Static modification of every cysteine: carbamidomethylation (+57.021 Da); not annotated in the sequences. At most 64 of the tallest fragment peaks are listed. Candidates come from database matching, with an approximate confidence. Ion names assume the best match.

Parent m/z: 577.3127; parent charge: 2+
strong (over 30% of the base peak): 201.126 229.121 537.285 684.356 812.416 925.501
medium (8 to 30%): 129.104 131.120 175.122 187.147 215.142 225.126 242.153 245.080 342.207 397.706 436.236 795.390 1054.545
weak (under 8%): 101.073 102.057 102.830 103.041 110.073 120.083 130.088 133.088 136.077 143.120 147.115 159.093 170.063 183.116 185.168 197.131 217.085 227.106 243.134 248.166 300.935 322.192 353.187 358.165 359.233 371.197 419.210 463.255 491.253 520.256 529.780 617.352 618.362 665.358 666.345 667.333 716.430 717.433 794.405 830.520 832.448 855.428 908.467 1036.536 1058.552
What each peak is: 229.121 [b2+], 684.356 [y5+], 201.126 [a2+], 925.501 [y7+], 812.416 [y6+], 537.285 [y4+], 242.153 [int(LQ)], 795.390 [y6-NH3+], 1054.545 [y8+], 397.706 [y6-H2O++], 342.207 [b3+], 436.236 [y3+], 175.122 [y1+], 102.057 [Imm-E], 322.192 [y2+], 101.073 [Imm-Q], 120.083 [Imm-F], 353.187 [int(ELQ-H2O)], 908.467 [y7-NH3+], 1036.536 [y8-H2O+], 794.405 [y6-H2O+], 419.210 [y3-NH3+], 371.197 [int(ELQ)], 667.333 [y5-NH3+], 666.345 [y5-H2O+], 520.256 [y4-NH3+], 463.255 [y7++]
Putative peptide: VELQFTNFR
Match probability: 0.99
Modified residues: none
Theoretical neutral mass: 1152.5928 Da
Error: +15.7 ppm
Explained intensity: 76%
Cleavages seen: 8 of 8
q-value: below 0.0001
Precursor neutral mass: 1152.611 Da
Order taken from the database: none

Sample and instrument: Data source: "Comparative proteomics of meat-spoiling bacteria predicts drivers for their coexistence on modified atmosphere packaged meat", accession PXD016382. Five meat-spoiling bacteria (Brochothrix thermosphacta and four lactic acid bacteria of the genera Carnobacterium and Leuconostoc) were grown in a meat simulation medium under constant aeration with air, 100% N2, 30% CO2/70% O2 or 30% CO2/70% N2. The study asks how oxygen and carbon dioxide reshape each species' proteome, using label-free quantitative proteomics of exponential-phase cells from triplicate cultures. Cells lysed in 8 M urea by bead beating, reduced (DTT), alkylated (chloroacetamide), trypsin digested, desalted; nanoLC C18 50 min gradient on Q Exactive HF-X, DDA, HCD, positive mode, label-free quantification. Recorded for this sample: material: bacterial cells; medium: meat simulation medium; time: exponential growth phase. Digestion was done with trypsin. Acquisition: HCD on Q Exactive HF-X.